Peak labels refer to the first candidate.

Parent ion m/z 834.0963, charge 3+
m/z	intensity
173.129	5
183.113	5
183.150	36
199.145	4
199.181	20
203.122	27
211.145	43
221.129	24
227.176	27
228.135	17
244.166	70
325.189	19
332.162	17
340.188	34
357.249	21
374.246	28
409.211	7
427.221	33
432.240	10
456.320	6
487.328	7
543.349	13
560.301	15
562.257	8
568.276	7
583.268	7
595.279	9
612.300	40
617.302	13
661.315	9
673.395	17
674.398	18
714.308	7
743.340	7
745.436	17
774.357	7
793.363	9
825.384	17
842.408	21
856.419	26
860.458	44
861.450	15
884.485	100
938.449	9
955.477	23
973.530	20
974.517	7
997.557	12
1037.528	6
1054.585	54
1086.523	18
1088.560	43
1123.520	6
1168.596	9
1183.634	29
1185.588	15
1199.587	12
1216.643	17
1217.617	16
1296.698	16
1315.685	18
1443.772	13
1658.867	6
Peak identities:
m/z 244.166: y2 +PK
m/z 357.249: y3 +L
m/z 456.320: y4 +V
m/z 543.349: y5 +S
m/z 674.398: y6 +M
m/z 745.436: y7 +A
m/z 860.458: y8 +D
m/z 973.530: y9 +I
m/z 1088.560: y10 +D
m/z 1216.643: y11 +Q
m/z 1315.685: y12 +V
m/z 1658.867: y15 +PFV
m/z 842.408: b8
m/z 1086.523: b10 +PF
m/z 1185.588: b11 +V
m/z 1199.587: y11-NH3
m/z 825.384: b8-NH3
m/z 203.122: a2
m/z 325.189: internal PLN
m/z 612.300: internal PLNTGE
Top hit: VMPLNTGEPFVVQDIDAMSVLPK
How sure: 99%
Mods: none; Error: -3.3 ppm; Cleavages seen: 13 of 22; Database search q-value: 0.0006; Species: Plasmodium falciparum; Precursor neutral mass: 2499.267 Da

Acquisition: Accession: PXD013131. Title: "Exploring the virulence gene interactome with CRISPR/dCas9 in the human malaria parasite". The material is from Plasmodium falciparum 3D7. Recorded for this sample: strain: 3D7. Proteins were cut into peptides with trypsin. Acquisition details: instrument Q Exactive HF-X, fragmentation HCD.